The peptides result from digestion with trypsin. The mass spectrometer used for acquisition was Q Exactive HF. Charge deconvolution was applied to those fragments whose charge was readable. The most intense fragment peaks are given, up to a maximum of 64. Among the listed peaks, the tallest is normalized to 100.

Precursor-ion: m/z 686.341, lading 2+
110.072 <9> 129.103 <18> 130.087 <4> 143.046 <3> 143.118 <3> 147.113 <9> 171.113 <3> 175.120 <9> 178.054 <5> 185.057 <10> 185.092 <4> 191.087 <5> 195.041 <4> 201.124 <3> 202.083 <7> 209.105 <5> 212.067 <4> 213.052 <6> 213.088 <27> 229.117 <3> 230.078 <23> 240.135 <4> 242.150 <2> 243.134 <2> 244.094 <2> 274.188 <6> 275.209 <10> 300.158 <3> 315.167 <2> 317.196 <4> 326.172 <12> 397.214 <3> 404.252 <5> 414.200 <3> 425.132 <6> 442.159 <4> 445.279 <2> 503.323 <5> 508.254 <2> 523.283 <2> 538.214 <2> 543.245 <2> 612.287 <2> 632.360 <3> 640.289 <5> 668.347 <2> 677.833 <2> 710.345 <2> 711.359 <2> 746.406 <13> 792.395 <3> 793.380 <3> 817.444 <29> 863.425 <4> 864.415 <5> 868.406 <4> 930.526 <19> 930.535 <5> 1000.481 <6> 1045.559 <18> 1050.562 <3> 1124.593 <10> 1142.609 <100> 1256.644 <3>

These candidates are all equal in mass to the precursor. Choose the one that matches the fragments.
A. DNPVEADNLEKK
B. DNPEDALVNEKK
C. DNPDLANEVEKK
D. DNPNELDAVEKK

C fits best.

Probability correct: 0.99
Ion assignments:
- 147.113: y1
- 275.209: y2
- 404.252: y3
- 503.323: y4
- 632.360: y5
- 746.406: y6
- 817.444: y7
- 930.526: y8
- 1045.559: y9
- 523.283: y9++
- 1142.609: y10
- 1256.644: y11
- 230.078: b2
- 442.159: b4
- 129.103: y1-H2O
- 130.087: y1-NH3
- 1124.593: y10-H2O
- 212.067: b2-H2O
- 213.052: b2-NH3
- 425.132: b4-NH3
- 538.214: b5-NH3
- 202.083: a2
- 677.833: precursor-NH3++
- 185.092: PD-CO internal
- 201.124: DL-CO internal
- 213.088: PD internal
- 229.117: DL internal
- 244.094: NE internal
- 300.158: DLA internal
- 326.172: PDL internal
- 414.200: DLAN internal